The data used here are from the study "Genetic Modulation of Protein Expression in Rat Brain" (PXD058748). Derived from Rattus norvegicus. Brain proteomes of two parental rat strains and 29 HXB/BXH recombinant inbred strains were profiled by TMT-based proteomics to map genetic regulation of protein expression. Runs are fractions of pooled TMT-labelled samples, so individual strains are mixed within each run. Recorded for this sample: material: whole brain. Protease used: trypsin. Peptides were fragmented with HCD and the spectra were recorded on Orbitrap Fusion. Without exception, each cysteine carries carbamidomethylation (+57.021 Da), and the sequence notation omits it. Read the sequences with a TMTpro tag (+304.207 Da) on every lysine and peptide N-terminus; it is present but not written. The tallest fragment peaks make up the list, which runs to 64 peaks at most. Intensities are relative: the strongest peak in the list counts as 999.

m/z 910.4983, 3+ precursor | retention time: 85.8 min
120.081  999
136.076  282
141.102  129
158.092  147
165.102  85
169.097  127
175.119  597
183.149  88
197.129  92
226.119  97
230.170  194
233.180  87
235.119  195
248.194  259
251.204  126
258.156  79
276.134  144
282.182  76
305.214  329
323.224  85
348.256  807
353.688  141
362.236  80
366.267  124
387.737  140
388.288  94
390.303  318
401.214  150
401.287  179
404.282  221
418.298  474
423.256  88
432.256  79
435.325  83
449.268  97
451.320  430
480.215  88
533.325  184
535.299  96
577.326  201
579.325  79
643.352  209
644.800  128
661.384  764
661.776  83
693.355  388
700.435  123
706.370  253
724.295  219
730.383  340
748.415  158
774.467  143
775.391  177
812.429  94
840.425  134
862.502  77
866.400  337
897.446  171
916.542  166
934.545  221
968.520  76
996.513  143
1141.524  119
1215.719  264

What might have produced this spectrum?
GSQECFQFILPALPHAIDLLR [99%]

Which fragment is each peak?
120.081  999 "imm(F)"
136.076  282 "none"
141.102  129 "none"
158.092  147 "y1-NH3"
165.102  85 "none"
169.097  127 "none"
175.119  597 "y1"
183.149  88 "none"
197.129  92 "none"
226.119  97 "none"
230.170  194 "none"
233.180  87 "none"
235.119  195 "none"
248.194  259 "none"
251.204  126 "none"
258.156  79 "none"
276.134  144 "none"
282.182  76 "internal-LPA"
305.214  329 "cleaved tag"
323.224  85 "none"
348.256  807 "none"
353.688  141 "none"
362.236  80 "b1"
366.267  124 "none"
387.737  140 "none"
388.288  94 "none"
390.303  318 "none"
401.214  150 "none"
401.287  179 "y3"
404.282  221 "none"
418.298  474 "none"
423.256  88 "none"
432.256  79 "none"
435.325  83 "none"
449.268  97 "b2"
451.320  430 "none"
480.215  88 "none"
533.325  184 "none"
535.299  96 "none"
577.326  201 "b3"
579.325  79 "none"
643.352  209 "none"
644.800  128 "none"
661.384  764 "none"
661.776  83 "none"
693.355  388 "none"
700.435  123 "y6"
706.370  253 "b4"
724.295  219 "none"
730.383  340 "none"
748.415  158 "none"
774.467  143 "none"
775.391  177 "none"
812.429  94 "none"
840.425  134 "none"
862.502  77 "none"
866.400  337 "b5"
897.446  171 "none"
916.542  166 "y8-H2O"
934.545  221 "y8"
968.520  76 "none"
996.513  143 "none"
1141.524  119 "b7"
1215.719  264 "y11"